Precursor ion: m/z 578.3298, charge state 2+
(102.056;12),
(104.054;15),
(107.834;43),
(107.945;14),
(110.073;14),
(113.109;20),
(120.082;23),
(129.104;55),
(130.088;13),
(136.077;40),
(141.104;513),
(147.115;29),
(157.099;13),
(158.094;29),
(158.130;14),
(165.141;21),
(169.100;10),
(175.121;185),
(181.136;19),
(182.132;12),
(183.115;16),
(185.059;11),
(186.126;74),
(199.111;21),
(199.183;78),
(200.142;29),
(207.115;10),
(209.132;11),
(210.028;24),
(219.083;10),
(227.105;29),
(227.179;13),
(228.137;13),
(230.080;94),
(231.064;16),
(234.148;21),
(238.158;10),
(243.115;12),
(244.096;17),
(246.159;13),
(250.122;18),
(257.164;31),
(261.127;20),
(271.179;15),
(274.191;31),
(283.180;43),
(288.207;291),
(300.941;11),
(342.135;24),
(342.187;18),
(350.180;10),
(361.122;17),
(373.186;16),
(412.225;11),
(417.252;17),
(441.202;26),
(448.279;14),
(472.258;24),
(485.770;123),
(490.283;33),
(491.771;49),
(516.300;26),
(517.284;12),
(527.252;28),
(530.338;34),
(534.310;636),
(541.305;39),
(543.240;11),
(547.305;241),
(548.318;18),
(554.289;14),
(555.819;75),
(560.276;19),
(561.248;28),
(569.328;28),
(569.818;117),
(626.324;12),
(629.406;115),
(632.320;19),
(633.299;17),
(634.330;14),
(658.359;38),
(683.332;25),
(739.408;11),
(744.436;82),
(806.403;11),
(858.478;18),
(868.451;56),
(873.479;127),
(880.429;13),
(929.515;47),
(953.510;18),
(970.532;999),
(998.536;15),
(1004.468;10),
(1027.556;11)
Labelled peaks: y1 at 175.121; y2 at 288.207; y3 at 417.252; y4 at 530.338; y5 at 629.406; y6 at 744.436; y7 at 873.479; y8 at 970.532; y8^2 at 485.770; b2 at 283.180; b3 at 412.225; b4 at 527.252; b5 at 626.324; b6 at 739.408; b7 at 868.451; y1-NH3 at 158.094; y2-NH3 at 271.179; y8-NH3 at 953.510; a1 at 158.130; precursor-H2O^2 at 569.328; precursor-NH3^2 at 569.818; PE-CO internal at 199.111; PE internal at 227.105; PED internal at 342.135; PEDV internal at 441.202; PEDVL internal at 554.289; PEDVLE internal at 683.332; imm E at 102.056
Top hit: K[+57.0215]PEDVLEIR
Posterior probability: 0.75
Lower-ranked matches: [+57.0215]-KPEDVLEIR (confidence 0.15)
The doubt is over which residue is modified.
Observed mass: 1154.645 Da

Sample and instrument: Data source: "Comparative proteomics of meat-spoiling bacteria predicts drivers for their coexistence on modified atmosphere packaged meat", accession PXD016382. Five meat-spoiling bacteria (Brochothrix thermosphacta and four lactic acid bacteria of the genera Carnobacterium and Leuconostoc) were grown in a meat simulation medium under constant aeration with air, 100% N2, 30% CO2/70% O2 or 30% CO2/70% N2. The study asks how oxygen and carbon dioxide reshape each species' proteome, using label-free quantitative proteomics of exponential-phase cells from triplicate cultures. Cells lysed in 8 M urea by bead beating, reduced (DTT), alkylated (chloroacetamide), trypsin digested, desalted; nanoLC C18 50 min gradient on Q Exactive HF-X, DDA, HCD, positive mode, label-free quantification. The sample: material: bacterial cells; medium: meat simulation medium; time: exponential growth phase. The protease here was trypsin. Instrument: Q Exactive HF-X; fragmentation: HCD.